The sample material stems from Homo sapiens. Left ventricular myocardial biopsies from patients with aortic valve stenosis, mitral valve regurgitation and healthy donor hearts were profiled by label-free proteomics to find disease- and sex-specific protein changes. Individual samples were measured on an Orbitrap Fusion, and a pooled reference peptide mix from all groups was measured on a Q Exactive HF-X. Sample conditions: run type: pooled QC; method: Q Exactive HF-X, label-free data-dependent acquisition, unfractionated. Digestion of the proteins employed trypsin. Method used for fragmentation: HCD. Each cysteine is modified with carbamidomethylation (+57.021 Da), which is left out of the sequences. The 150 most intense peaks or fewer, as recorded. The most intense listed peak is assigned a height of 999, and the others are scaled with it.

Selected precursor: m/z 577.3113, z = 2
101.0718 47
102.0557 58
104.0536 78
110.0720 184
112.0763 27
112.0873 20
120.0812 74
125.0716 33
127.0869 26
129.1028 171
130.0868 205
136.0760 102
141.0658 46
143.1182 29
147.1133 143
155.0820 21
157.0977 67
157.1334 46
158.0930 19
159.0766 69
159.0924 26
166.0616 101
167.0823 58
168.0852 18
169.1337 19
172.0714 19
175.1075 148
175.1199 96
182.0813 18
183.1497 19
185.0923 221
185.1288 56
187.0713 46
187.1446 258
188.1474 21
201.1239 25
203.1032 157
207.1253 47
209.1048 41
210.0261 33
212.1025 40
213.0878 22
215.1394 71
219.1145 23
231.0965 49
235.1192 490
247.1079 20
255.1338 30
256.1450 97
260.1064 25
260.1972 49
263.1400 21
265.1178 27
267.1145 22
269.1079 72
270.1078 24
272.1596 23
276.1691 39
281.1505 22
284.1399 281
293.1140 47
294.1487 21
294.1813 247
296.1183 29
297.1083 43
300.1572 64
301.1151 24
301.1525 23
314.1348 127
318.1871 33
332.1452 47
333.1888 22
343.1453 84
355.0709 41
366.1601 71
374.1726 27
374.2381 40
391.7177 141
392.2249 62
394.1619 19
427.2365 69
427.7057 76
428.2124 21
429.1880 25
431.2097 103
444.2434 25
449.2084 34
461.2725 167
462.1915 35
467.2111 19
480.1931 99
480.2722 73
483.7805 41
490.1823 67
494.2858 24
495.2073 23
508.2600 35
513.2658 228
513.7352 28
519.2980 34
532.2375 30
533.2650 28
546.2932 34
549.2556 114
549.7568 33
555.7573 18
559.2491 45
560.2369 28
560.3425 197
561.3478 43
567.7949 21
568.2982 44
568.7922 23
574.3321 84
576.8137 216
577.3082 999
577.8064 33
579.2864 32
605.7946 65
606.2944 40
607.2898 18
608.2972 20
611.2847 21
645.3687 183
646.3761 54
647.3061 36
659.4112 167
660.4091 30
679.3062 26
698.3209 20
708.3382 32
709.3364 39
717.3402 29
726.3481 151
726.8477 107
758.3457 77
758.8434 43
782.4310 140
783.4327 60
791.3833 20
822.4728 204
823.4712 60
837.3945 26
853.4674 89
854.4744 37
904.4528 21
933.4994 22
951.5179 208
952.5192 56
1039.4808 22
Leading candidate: TTEYVVSNLK
ID confidence: very strong
Formula: C51H84N12O18; Calculated mass: 1152.6027 Da; Matched intensity: 35%; Backbone bonds with an ion: 8 of 9; From protein: Titin (TTN, Q8WZ42); Residues: 28151-28160; Taxon: Homo sapiens; Order taken from the database: none
Assigned peaks: parent^2 577.31, b(2)-H2O 185.09, y(8) 951.52, y(1)-NH3 130.09, y(7) 822.47, y(5) 560.34, y(1)-H2O 129.10, y(4) 461.27, y(6) 659.41, b(2) 203.10, a(2) 175.11, y(1) 147.11, b(3)-H2O 314.13, Y immonium 136.08, y(7) isotope 823.47, E immonium 102.06, y(8) isotope 952.52, y(2) 260.20, b(3) 332.15, y(5) isotope 561.35, y(3) 374.24, parent^2 isotope 577.81, y(6) isotope 660.41, y(4)-NH3 444.24, internal VSN 301.15, b(4) 495.21, y(5)-NH3^2 272.16, parent-NH3^2 568.79, y(8)-H2O 933.50, a(4) 467.21, internal TEY 394.16